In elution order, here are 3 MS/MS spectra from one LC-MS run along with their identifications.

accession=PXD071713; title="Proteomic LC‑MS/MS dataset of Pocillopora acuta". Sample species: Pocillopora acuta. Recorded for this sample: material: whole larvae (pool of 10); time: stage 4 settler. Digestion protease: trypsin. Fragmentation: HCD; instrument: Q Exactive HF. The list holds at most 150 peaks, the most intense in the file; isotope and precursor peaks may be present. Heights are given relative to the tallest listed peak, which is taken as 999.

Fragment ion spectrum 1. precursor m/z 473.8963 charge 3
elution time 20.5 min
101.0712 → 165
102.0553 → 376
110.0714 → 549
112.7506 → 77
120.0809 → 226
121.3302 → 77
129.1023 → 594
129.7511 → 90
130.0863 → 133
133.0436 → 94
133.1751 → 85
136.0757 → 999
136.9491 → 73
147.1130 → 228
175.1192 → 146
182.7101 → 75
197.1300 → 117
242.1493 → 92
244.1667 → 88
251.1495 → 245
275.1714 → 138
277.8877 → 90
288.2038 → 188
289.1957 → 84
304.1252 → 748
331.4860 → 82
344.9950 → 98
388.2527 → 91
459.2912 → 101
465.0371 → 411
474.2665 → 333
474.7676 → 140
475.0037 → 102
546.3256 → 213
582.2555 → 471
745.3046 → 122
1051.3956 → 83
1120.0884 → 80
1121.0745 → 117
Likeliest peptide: HLESDYESALQK, probability 0.99
Fragment assignments: 147.1130 is y1, 275.1714 is y2, 388.2527 is y3, 459.2912 is y4, 546.3256 is y5, 251.1495 is b2, 582.2555 is b5, 745.3046 is b6, 129.1023 is y1-H2O, 130.0863 is y1-NH3, 242.1493 is int. LQ, 101.0712 is immonium Q, 102.0553 is immonium E, 110.0714 is immonium H, 136.0757 is immonium Y

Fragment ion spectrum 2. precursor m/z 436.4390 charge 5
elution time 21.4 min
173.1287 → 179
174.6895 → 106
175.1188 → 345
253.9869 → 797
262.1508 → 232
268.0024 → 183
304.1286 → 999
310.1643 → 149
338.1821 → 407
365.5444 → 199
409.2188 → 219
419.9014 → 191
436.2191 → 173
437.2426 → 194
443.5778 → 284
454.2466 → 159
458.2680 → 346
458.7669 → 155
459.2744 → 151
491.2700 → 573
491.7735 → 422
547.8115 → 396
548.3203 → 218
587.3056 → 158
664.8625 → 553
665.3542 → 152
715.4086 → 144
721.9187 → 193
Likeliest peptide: YKHEHIVENLSLKEPVSR, probability 0.90
Fragment assignments: 175.1188 is y1, 262.1508 is y2, 458.2680 is y4, 587.3056 is y5, 715.4086 is y6, 454.2466 is b7 2+, 459.2744 is y4 13C

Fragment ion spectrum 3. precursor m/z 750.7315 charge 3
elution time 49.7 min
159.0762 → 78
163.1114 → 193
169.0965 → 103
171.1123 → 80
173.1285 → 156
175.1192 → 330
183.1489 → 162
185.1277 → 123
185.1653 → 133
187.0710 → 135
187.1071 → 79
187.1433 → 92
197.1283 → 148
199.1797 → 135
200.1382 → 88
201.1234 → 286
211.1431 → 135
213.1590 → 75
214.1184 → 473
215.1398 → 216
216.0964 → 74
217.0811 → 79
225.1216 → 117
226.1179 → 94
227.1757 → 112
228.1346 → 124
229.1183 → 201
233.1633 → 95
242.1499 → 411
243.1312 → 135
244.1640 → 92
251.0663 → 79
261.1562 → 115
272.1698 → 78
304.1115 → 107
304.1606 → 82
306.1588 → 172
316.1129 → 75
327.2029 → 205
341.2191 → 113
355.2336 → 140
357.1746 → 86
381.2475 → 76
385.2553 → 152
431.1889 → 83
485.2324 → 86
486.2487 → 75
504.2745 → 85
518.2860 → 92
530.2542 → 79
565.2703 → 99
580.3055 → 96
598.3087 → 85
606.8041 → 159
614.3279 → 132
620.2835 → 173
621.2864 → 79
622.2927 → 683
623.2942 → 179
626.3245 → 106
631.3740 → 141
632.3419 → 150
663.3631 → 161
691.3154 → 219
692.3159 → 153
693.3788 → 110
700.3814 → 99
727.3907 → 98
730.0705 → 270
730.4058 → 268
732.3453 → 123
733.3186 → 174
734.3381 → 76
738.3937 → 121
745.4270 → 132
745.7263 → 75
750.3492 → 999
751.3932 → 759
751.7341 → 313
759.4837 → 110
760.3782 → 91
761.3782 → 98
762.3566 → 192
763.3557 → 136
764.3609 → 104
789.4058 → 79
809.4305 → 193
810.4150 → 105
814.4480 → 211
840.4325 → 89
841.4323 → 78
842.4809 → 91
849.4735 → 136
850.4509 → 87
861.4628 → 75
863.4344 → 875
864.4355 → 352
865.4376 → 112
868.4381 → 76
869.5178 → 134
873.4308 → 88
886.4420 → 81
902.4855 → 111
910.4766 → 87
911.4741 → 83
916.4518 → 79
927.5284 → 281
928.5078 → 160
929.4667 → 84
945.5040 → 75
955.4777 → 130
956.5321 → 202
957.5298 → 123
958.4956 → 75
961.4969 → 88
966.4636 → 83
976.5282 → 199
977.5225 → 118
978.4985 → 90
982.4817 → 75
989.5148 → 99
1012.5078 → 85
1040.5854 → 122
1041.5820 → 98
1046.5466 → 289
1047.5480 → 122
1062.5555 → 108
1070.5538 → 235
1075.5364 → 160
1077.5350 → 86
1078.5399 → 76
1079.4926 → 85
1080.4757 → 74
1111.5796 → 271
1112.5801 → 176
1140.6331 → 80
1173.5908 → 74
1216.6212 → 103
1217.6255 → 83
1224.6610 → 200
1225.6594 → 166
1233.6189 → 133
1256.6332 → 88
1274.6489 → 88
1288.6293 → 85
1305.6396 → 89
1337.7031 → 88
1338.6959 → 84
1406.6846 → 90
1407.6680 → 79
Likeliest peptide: AGLFGSVIVTGGNTLLQGFNER, probability 0.90
Fragment assignments: 175.1192 is y1, 304.1606 is y2, 565.2703 is y4, 622.2927 is y5, 863.4344 is y7, 976.5282 is y8, 1305.6396 is y12, 1406.6846 is y13, 242.1499 is b3, 632.3419 is b7, 745.4270 is b8, 1274.6489 is b14, 732.3453 is y6-H2O, 733.3186 is y6-NH3, 958.4956 is y8-H2O, 1173.5908 is y10-H2O, 1288.6293 is y12-NH3, 850.4509 is y16-H2O 2+, 614.3279 is b7-H2O, 927.5284 is b10-H2O, 216.0964 is int. TGG, 355.2336 is int. LLQ, 623.2942 is y5 13C, 864.4355 is y7 13C, 865.4376 is y7 13C2